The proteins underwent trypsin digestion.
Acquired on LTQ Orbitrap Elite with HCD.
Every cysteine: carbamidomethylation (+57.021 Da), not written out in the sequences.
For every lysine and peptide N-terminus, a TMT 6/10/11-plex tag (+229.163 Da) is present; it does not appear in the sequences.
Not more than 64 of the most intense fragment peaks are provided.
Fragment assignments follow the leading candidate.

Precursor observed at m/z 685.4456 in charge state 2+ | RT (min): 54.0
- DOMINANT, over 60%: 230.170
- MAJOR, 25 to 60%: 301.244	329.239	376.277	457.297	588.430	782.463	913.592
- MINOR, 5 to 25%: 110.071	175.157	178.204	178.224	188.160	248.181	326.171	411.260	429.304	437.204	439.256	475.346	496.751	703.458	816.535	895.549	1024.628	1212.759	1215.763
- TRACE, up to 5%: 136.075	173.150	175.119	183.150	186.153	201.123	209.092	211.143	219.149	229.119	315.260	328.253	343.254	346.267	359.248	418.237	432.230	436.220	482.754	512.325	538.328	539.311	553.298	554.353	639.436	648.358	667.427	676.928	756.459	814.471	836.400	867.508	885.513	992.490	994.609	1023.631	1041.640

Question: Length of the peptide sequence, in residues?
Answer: 8 residues in total.

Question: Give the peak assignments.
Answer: 183.15: internal PL-CO; 201.12: internal LD-CO; 211.14: internal PL; 229.12: internal LD; 230.17: tag ion; 301.24: a(1)+; 326.17: internal PLD; 329.24: b(1)+; 359.25: y(1)-NH3+; 376.28: y(1)+; 429.30: a(2)+; 439.26: internal PLDL; 457.30: b(2)+; 475.35: y(2)+; 512.33: y(7)-H2O++; 538.33: internal PLDLV; 554.35: b(3)+; 588.43: y(3)+; 639.44: a(4)+; 667.43: b(4)+; 676.93: parent-NH3++; 703.46: y(4)+; 782.46: b(5)+; 816.54: y(5)+; 895.55: b(6)+; 913.59: y(6)+; 994.61: b(7)+; 1023.63: y(7)-H2O+; 1024.63: y(7)-NH3+; 1041.64: y(7)+

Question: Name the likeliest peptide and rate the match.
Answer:
1. VQPLDLVK, probability 99%